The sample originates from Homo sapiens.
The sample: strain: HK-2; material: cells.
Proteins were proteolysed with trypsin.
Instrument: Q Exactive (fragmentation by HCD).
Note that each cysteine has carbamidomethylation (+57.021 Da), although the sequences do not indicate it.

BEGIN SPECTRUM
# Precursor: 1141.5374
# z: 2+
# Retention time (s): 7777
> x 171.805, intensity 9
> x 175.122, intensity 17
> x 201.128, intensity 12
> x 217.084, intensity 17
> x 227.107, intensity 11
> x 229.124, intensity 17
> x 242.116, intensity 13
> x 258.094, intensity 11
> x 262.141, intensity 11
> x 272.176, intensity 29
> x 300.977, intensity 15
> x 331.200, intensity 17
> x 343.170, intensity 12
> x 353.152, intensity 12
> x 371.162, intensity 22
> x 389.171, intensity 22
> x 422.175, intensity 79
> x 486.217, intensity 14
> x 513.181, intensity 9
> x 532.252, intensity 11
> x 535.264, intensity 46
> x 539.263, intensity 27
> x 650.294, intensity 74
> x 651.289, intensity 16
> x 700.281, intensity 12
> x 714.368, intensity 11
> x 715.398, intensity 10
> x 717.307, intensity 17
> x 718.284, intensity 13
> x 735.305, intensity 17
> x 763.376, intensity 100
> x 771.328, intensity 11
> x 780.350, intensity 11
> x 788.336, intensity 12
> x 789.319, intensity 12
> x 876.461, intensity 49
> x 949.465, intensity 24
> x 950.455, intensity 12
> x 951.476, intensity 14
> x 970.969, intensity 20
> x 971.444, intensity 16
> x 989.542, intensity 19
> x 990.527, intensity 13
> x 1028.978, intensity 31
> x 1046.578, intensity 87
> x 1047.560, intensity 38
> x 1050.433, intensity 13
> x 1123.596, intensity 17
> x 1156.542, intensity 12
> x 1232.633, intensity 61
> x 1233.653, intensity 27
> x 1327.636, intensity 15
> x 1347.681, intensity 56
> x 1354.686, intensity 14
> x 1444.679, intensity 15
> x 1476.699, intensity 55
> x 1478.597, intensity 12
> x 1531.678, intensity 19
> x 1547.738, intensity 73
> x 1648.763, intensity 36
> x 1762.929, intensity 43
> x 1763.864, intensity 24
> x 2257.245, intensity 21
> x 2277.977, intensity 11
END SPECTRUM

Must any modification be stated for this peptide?
The answer is no.

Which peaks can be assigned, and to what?
y2 = 262.141; y3 = 422.175; y4 = 535.264; y5 = 650.294; y6 = 763.376; y7 = 876.461; y8 = 989.542; y9 = 1046.578; y10 = 1232.633; y11 = 1347.681; y12 = 1476.699; y13 = 1547.738; y14 = 1648.763; b4 = 389.171; b7 = 735.305; b10 = 1050.433; b3-H2O = 242.116; b4-H2O = 371.162; b7-H2O = 717.307; b7-NH3 = 718.284; b8-H2O = 788.336; b8-NH3 = 789.319; internal-SE = 217.084

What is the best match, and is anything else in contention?
- ATSEMNTAEDWGLILDICDK (99%)